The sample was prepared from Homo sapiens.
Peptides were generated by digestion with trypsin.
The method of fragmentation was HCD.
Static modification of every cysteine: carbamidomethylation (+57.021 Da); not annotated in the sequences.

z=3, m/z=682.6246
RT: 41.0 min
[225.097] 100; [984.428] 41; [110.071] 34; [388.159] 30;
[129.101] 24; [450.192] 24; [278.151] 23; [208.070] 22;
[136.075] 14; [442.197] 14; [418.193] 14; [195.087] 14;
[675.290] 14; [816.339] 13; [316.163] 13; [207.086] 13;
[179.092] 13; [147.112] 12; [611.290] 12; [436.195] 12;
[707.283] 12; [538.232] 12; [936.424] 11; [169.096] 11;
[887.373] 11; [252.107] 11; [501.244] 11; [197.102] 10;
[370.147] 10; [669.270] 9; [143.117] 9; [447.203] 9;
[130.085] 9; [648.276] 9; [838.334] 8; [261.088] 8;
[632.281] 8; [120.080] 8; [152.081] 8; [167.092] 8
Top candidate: SHYLM[Oxidation]HNYPAFMMEMK
Estimated probability: 99%
PTMs: oxidation on M5
Formula: C91H132N22O24S4
Monoisotopic mass: 2044.8668 Da
Mass error: -7.2 ppm
Share of listed intensity explained: 74%
Cleavages seen: 12 of 15
Protein's organism: Homo sapiens
Neutral mass: 2044.852 Da
Labelled peaks:
y1 +K	147.112
y2 +M	278.151
y4 +ME	538.232
y5 +M	669.270
y6 +F	816.339
y7 +A	887.373
y8 +P	984.428
b2 +SH	225.097
b3 +Y	388.159
b4 +L	501.244
b5 +M[Oxidation]	648.276
b7 2+ +HN	450.192
y1-H2O	129.101
y1-NH3	130.085
b2-H2O	207.086
b3-H2O	370.147
a2	197.102
internal PA	169.096
internal HN	252.107
internal ME	261.088
internal PAF	316.163
internal PAFM	447.203
internal PAFMME	707.283
immonium H	110.071
immonium F	120.080
immonium Y	136.075